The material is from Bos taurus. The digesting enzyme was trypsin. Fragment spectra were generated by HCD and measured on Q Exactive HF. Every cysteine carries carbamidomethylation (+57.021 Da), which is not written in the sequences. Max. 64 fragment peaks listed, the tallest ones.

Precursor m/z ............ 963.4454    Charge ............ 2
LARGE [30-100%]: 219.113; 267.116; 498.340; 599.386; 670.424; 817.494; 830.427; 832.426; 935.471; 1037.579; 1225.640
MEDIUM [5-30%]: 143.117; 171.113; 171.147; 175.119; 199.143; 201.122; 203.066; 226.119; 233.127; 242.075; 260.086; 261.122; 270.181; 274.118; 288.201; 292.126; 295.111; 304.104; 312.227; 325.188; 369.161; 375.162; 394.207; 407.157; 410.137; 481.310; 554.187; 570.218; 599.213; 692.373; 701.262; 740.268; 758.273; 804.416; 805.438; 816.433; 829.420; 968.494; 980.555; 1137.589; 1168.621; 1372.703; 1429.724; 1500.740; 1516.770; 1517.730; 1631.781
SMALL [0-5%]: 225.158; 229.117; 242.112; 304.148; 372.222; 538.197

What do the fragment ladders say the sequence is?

The precursor ion at m/z 963.4454 carries charge 2+, so its neutral mass is 1924.876 Da.

For the y series, read from the C-terminus and start from water plus a proton (19.018):
y1 175.119: +156.101 = R
y2 288.201: +113.082 = L/I
y4 498.340: +210.139 = a gap, perhaps L/I + P
y5 599.386: +101.046 = T
y6 670.424: +71.038 = A
y7 817.494: +147.070 = F
y8 980.555: +163.061 = Y
y9 1037.579: +57.024 = G
y10 1168.621: +131.042 = M
y11 1225.640: +57.019 = G
y12 1372.703: +147.063 = F
y13 1429.724: +57.021 = G
y14 1516.770: +87.046 = S
y15 1631.781: +115.011 = D
Remaining mass between the last y ion and MH+: 294.10 = a gap, perhaps F + M(+15.99), or M + Y

b series, N-terminal residue first, counted from a proton (1.007):
b2 295.111: +294.104 = a gap, perhaps F + M(+15.99), or M + Y
b3 410.137: +115.026 = D
b5 554.187: +144.050 = a gap, perhaps G + S
b6 701.262: +147.075 = F
b7 758.273: +57.011 = G

So far the sequence reads [294.104 Da]DSGFGMGYFAT[210.139 Da]LR, with masses in place of the unread parts. Any L could be I.

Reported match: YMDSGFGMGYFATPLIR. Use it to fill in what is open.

YM weighs 294.104, for the gap of 294.104.
PL weighs 210.137, for the gap of 210.139.
The whole peptide comes to 1924.885 Da, against 1924.876 measured.

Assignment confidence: 0.99
Fragment matches: y1 = 175.119, int(DS) = 203.066, int(FA) = 219.113, int(DSG-H2O) = 242.075, int(DSG) = 260.086, a2 = 267.116, int(SGF-H2O) = 274.118, y2 = 288.201, int(SGF) = 292.126, b2 = 295.111, int(DSGF) = 407.157, b3 = 410.137, y4-NH3 = 481.310, y4 = 498.340, b5 = 554.187, y5 = 599.386, y6 = 670.424, b6 = 701.262, b7-H2O = 740.268, b7 = 758.273, y7 = 817.494, y8 = 980.555, y9 = 1037.579, y10 = 1168.621, y11 = 1225.640, y12 = 1372.703, y13 = 1429.724, y14 = 1516.770, y15 = 1631.781